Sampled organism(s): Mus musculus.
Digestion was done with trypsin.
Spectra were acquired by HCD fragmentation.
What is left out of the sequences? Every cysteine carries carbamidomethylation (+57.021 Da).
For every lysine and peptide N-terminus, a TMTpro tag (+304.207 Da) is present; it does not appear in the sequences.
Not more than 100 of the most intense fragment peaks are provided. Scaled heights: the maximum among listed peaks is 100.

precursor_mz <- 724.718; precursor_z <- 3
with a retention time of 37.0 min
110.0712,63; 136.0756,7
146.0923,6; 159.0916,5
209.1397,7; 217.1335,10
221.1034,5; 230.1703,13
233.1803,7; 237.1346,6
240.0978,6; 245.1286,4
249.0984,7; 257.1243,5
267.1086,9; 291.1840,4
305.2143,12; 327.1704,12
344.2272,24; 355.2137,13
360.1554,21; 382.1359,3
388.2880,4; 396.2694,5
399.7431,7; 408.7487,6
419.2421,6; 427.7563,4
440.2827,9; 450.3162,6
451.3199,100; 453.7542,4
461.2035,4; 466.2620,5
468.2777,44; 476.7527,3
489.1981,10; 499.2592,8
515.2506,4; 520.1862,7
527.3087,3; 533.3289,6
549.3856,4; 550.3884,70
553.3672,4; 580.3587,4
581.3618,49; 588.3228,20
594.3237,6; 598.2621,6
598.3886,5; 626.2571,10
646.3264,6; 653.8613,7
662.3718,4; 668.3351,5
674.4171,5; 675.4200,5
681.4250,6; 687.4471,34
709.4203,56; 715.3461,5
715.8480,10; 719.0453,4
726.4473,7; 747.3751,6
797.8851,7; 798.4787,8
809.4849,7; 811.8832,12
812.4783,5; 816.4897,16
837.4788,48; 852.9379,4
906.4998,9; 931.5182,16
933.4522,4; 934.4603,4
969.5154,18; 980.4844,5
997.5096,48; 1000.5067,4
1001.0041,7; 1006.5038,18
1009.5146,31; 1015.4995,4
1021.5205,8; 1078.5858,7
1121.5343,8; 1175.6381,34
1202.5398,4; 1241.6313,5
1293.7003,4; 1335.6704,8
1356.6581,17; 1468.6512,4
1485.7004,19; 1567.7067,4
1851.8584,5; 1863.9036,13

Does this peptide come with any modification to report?
No, there is none to report.

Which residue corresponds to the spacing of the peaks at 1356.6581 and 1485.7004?
Here the gap is 129.0423, a match for glutamate (E) with its residue mass of 129.0426.

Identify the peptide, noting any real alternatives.
YLQQCPFDEHVK, very high, 99%

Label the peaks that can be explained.
y1 451.32
y2 550.39
y3 687.45
y3^2 344.23
y4 816.49
y4^2 408.75
y5 931.52
y5^2 466.26
y6 1078.59
y7 1175.64
y7^2 588.32
y8 1335.67
y8^2 668.34
y11^2 852.94
b1 468.28
b2 581.36
b3 709.42
b4 837.48
b5 997.51
b7 1241.63
b8 1356.66
b9 1485.70
b10^2 811.88
y4-H2O 798.48
y4-H2O^2 399.74
b5-NH3 980.48
a1 440.28
a2 553.37
a3 681.43
a4 809.48
a5 969.52
precursor-NH3^3 719.05
HV-CO internal 209.14
PF-CO internal 217.13
HV internal 237.13
PF internal 245.13
EH-H2O internal 249.10
QQ internal 257.12
EH internal 267.11
PFD internal 360.16
DEH internal 382.14
PFDE internal 489.20
CPFD internal 520.19
PFDEH internal 626.26
Imm-H 110.07
Imm-Y 136.08
whole tag 305.21

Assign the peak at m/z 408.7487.
m/z 408.7487: y4^2, the last 4 residues (EHVK), charge 2+.

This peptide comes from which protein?
Albumin (ALB, P02769, Bos taurus), residues 54 to 65.

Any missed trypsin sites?
No site was missed.

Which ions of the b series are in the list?
b1, b2, b3, b4, b5, b7, b8, b9 and b10.